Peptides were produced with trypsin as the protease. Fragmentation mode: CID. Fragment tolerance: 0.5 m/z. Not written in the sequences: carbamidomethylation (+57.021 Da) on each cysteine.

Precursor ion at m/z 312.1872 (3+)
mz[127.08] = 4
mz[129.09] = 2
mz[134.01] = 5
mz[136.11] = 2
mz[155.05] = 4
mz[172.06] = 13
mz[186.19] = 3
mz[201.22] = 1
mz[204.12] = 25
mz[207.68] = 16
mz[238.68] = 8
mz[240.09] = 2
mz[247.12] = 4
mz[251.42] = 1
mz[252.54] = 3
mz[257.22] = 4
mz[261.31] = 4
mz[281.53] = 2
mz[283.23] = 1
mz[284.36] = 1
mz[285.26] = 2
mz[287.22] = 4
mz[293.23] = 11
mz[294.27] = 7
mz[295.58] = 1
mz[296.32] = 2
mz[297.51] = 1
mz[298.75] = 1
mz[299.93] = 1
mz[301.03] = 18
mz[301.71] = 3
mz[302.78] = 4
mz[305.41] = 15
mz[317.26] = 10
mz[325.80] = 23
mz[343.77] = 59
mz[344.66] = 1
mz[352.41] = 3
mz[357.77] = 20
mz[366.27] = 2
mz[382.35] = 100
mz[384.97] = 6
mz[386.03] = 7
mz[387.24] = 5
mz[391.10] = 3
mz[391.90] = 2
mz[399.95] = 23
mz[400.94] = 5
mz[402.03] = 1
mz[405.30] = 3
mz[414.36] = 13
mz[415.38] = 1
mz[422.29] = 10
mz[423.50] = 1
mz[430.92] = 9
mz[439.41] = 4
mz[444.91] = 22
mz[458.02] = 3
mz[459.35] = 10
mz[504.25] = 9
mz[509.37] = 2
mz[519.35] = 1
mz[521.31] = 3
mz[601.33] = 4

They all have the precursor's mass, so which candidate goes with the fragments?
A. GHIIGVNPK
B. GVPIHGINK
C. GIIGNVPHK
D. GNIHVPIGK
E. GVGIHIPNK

(D)

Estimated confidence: firm, 99%
Labelled peaks: b2-17 = 155.05, b2 = 172.06, y2-18 = 186.19, y2 = 204.12, y4^2+ = 207.68, b5^2+ = 261.31, y8^3+ = 293.23, y3 = 317.26, y6^2+ = 325.80, y7^2+ = 382.35, y4 = 414.36, y4 13C = 415.38, b4 = 422.29, y8^2+ = 439.41, b5-17 = 504.25, b5 = 521.31